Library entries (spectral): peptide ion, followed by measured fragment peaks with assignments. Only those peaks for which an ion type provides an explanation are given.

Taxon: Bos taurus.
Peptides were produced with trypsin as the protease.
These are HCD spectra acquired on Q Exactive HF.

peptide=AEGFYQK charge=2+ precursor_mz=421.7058
147.113   0.15 <y1>
173.092   0.84 <a2>
177.102   0.04 <internal-GF-CO>
187.072   0.02 <internal-EG>
201.087   0.38 <b2>
205.098   0.03 <internal-GF>
257.161   0.11 <y2-H2O>
258.109   0.06 <b3>
258.145   0.16 <y2-NH3>
275.171   0.15 <y2>
292.129   0.18 <internal-YQ>
368.160   0.09 <internal-GFY>
377.183   0.03 <y6-H2O^2>
438.235   0.22 <y3>
496.223   0.04 <internal-GFYQ>
585.305   0.08 <y4>
625.299   0.05 <y5-NH3>
642.325   1.00 <y5>
753.355   0.08 <y6-H2O>
771.369   0.16 <y6>
Estimated probability: 99%

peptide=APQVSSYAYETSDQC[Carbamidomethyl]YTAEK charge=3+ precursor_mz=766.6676
147.113   0.36 <y1>
276.157   0.27 <y2>
325.187   0.56 <internal-PQV>
347.193   0.45 <y3>
396.225   0.28 <b4>
412.221   0.21 <internal-PQVS>
448.243   0.39 <y4>
527.212   0.23 <internal-YAYE>
611.302   0.34 <y5>
733.347   0.29 <b7>
771.333   0.46 <y6>
804.392   1.00 <b8>
882.365   0.26 <y7-NH3>
899.395   0.36 <y7>
967.450   0.28 <b9>
1014.417   0.58 <y8>
1096.482   0.36 <b10>
1101.453   0.53 <y9>
1202.508   0.54 <y10>
Estimated probability: 99%

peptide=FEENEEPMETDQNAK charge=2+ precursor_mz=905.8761
147.112   0.04 <y1>
226.081   0.05 <internal-EN-H2O>
241.081   0.05 <internal-EE-H2O>
244.093   0.11 <internal-EN>
249.123   0.21 <a2>
259.092   0.07 <internal-EE>
277.118   0.21 <b2>
332.190   0.05 <y3>
355.124   0.11 <internal-EEN-H2O>
373.135   0.13 <internal-EEN>
406.161   0.10 <b3>
460.254   0.05 <y4>
517.236   0.04 <y9^2>
520.201   0.06 <b4>
631.227   0.04 <b5-H2O>
632.216   0.05 <b5-NH3>
649.244   0.12 <b5>
676.323   0.17 <y6>
778.284   0.06 <b6>
805.368   0.09 <y7>
936.422   0.05 <y8>
1015.438   0.08 <y9-H2O>
1016.425   0.07 <y9-NH3>
1033.461   1.00 <y9>
1144.501   0.06 <y10-H2O>
1145.498   0.09 <y10-NH3>
1162.515   0.19 <y10>
1405.590   0.08 <y12>
Estimated probability: 99%